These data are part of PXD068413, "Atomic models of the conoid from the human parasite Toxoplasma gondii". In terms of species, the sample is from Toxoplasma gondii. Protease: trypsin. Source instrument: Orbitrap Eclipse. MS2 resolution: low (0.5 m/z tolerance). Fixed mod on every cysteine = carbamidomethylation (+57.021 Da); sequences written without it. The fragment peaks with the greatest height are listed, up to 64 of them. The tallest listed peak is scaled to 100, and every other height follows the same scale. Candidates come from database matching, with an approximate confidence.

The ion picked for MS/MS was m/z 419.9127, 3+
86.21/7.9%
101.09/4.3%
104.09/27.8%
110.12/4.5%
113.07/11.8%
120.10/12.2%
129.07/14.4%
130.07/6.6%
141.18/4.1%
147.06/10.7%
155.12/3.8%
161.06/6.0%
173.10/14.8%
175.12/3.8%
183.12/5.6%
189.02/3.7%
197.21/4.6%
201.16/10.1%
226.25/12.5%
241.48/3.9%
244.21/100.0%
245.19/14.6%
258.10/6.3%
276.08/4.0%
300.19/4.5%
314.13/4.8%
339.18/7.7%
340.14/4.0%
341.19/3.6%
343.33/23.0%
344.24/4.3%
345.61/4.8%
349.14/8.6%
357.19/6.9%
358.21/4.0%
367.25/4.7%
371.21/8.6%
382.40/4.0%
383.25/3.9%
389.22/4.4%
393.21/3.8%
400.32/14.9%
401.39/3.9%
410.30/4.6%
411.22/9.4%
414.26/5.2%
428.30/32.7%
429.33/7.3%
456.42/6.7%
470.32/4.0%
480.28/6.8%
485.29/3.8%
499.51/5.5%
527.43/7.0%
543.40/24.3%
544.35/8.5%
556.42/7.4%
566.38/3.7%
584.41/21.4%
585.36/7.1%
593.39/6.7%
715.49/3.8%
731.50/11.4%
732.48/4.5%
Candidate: KIDAVGMSLVPK
Probability: 50%
Other candidates: KLDAVGMSLVPK (confidence 50%)
Leucine and isoleucine cannot be told apart here.
Peak assignments for the leading candidate: y1 (147.06); y2 (244.21); y3 (343.33); y4 (456.42); y5 (543.40); y7 (731.50); b4 (428.30); b5 (527.43); b6 (584.41); b7 (715.49); y1-H2O (129.07); y2-H2O (226.25); b4-H2O (410.30); b4-NH3 (411.22); b6-H2O (566.38); b7-H2O++ (349.14); a4 (400.32); imm(L/I) (86.21); imm(M) (104.09); b4 13C (429.33); y5 13C (544.35); b6 13C (585.36); y7 13C (732.48)